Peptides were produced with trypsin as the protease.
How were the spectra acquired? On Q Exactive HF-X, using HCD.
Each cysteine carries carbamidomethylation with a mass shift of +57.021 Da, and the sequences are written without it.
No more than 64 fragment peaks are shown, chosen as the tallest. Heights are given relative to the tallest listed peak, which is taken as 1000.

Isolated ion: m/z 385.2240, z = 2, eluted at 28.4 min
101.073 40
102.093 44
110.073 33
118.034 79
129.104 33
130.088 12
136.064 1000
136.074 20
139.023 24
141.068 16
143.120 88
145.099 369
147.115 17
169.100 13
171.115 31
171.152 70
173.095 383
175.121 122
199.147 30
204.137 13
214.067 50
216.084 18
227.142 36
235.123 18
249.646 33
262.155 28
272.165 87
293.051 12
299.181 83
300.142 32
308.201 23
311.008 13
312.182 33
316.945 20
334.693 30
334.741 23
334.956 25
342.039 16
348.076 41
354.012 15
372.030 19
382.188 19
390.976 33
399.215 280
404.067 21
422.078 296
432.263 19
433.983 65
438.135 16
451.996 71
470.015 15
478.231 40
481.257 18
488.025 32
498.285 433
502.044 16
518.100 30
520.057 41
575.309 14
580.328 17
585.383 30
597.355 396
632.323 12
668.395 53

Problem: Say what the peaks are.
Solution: 175.121 = y1 +R, 312.182 = y2 +H, 399.215 = y3 +S, 498.285 = y4 +V, 249.646 = y4++, 597.355 = y5 +V, 299.181 = y5++, 668.395 = y6 +A, 173.095 = b2 +TA, 272.165 = b3 +V, 382.188 = y3-NH3, 481.257 = y4-NH3, 580.328 = y5-NH3, 145.099 = a2, 143.120 = int AV-CO, 171.115 = int AV, 171.152 = int VV-CO, 199.147 = int VV, 110.073 = H immonium

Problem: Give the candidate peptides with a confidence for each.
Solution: TAVVSHR - 99%

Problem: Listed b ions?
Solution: b2 and b3.

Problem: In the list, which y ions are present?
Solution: y1, y2, y3, y4, y5 and y6.

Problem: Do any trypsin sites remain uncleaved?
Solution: None present.

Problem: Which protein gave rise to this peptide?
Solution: Enolase (eno, A0A2R7ZY60, Carnobacterium divergens), residues 362 to 368; number of other genes with the same peptide: 1.